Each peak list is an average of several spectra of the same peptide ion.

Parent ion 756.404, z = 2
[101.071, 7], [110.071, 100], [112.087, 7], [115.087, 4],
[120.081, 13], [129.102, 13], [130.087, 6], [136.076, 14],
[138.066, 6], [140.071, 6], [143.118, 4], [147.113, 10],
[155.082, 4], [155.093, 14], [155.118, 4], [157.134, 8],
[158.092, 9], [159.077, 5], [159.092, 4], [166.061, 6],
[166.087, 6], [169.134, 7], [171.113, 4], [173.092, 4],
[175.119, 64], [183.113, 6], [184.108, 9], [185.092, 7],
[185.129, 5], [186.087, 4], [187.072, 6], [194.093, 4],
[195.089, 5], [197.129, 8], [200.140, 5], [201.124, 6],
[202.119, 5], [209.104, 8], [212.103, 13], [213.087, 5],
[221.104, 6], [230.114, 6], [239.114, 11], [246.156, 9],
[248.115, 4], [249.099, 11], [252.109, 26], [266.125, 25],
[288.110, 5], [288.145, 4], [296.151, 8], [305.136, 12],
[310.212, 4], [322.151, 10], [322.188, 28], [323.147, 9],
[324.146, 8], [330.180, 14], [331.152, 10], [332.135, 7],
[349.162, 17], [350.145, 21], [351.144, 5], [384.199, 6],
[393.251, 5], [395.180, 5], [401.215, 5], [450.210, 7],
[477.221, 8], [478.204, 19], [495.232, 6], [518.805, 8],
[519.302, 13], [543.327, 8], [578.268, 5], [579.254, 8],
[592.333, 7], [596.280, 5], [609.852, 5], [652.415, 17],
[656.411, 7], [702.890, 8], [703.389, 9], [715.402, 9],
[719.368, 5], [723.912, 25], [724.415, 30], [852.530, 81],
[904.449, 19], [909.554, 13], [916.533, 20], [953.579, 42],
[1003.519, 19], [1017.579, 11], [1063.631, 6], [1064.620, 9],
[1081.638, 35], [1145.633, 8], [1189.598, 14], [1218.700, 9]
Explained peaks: 101.071: a1, 110.071: Imm-H, 112.087: Imm-R-NH3, 158.092: y1-NH3, 175.119: y1, 202.119: a2, 212.103: b2-H2O, 213.087: b2-NH3, 230.114: b2, 246.156: y2, 310.212: internal PVI, 330.180: y3-NH3, 349.162: b3-H2O, 350.145: b3-NH3, 351.144: b3-NH3 isotope, 477.221: b4-H2O, 478.204: b4-NH3, 495.232: b4, 543.327: y5-CH4SO, 578.268: b5-H2O, 579.254: b5-NH3, 596.280: b5, 656.411: y6-CH4SO, 703.389: y6-NH3, 724.415: precursor-CH4SO++, 852.530: y8-CH4SO, 916.533: y8, 953.579: y9-CH4SO, 1017.579: y9, 1081.638: y10-CH4SO, 1145.633: y10, 1218.700: y11-CH4SO
Top candidate: QTHQTPVIM(ox)LTAR
Estimated confidence: 99%
Modifications: oxidation on M9; Share of listed intensity explained: 50%; From protein: Transcriptional regulatory protein CpxR (cpxR, P0AE88); Location: 68-80; Organism: Escherichia coli; Residues the ladder does not order: Q1-T2, P6-T11

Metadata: Species of origin: Escherichia coli. Tandem mass spectra were obtained by HCD.